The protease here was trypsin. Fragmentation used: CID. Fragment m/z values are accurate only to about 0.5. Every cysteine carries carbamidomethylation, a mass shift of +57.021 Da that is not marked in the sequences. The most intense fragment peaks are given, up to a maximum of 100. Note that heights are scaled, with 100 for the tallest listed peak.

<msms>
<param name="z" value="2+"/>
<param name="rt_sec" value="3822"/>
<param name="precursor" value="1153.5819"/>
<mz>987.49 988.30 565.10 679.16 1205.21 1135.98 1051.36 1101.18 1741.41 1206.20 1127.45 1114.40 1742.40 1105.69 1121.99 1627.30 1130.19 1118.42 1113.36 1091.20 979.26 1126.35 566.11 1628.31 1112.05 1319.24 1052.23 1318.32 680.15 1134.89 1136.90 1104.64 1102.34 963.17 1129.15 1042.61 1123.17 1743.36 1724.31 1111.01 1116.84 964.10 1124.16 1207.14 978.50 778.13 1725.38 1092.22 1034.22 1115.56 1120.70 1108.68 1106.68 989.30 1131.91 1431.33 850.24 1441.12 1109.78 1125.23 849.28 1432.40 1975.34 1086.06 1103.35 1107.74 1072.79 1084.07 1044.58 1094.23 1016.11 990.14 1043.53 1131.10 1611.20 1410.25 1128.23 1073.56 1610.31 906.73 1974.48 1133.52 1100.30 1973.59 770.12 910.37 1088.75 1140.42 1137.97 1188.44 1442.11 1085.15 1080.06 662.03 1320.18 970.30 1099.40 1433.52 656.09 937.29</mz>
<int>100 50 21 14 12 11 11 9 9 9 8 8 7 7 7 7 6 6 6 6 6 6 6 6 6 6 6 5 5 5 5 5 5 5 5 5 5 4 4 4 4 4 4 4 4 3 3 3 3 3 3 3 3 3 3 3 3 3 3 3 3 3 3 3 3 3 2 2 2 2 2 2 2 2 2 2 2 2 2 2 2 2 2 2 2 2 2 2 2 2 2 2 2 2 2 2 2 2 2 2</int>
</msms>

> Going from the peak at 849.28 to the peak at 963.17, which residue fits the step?
Gap: 113.89 | Match: asparagine (N) | Residue mass: 114.04

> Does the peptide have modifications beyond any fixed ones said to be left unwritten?
No, none to report.

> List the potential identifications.
GFQPGPYQLLGGGANAVNPGYTK (prob. 99%)

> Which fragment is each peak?
987.49 (y20^2), 565.10 (y5), 679.16 (y6), 1205.21 (y13), 1051.36 (y21^2), 1101.18 (b10), 1741.41 (b18), 1206.20 (y13 M+1), 1742.40 (b18 M+1), 1091.20 (y11), 1319.24 (y14 M+1), 1318.32 (y14), 680.15 (y6 M+1), 1102.34 (b10 M+1), 963.17 (y9), 964.10 (y9 M+1), 778.13 (y7), 1092.22 (y11 M+1), 1034.22 (y10), 849.28 (y8)

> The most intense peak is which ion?
Peak m/z 987.49 -> y20^2: the last 20 residues (PGPYQLLGGGANAVNPGYTK), charge 2+.

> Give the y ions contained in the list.
y5, y6, y7, y8, y9, y10, y11, y13, y14, y20 and y21.